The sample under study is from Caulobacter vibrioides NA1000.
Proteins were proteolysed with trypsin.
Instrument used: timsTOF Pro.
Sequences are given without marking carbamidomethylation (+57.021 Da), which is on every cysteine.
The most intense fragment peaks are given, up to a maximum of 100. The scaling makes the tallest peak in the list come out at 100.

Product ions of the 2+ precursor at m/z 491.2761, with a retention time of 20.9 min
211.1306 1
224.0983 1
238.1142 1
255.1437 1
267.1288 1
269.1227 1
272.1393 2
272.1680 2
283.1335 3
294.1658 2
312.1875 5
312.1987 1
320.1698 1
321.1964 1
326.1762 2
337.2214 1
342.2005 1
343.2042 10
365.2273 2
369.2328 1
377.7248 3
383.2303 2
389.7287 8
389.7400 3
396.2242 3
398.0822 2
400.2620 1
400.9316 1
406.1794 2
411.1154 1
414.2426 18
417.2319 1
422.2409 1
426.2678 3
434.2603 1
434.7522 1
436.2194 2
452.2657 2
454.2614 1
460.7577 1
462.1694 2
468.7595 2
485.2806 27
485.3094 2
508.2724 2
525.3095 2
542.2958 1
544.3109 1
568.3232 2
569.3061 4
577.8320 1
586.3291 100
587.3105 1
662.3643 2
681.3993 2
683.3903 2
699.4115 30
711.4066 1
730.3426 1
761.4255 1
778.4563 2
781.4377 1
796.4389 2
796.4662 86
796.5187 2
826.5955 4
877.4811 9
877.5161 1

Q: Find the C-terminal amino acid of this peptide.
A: R = arginine.

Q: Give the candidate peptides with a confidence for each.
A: NAPLTAAAPR, 99%

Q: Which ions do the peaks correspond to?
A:
272.1680  y(2)
343.2042  y(3)
414.2426  y(4)
485.2806  y(5)
586.3291  y(6)
699.4115  y(7)
796.4662  y(8)
434.2603  y(9)++
396.2242  b(4)
326.1762  y(3)-NH3
568.3232  y(6)-H2O
569.3061  y(6)-NH3
681.3993  y(7)-H2O
778.4563  y(8)-H2O
389.7287  y(8)-H2O++
255.1437  a(3)
312.1875  PLT internal
383.2303  APLT internal
454.2614  PLTAA internal

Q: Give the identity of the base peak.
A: The ion at m/z 586.3291 is y(6), corresponding to the last 6 residues (TAAAPR), charge 1+.

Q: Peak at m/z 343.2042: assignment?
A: m/z: 343.2042 | Ion: y(3) | Description: the last 3 residues (APR), charge 1+

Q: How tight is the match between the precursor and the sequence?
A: The calculated m/z is 491.2774, so the error is -2.7 ppm.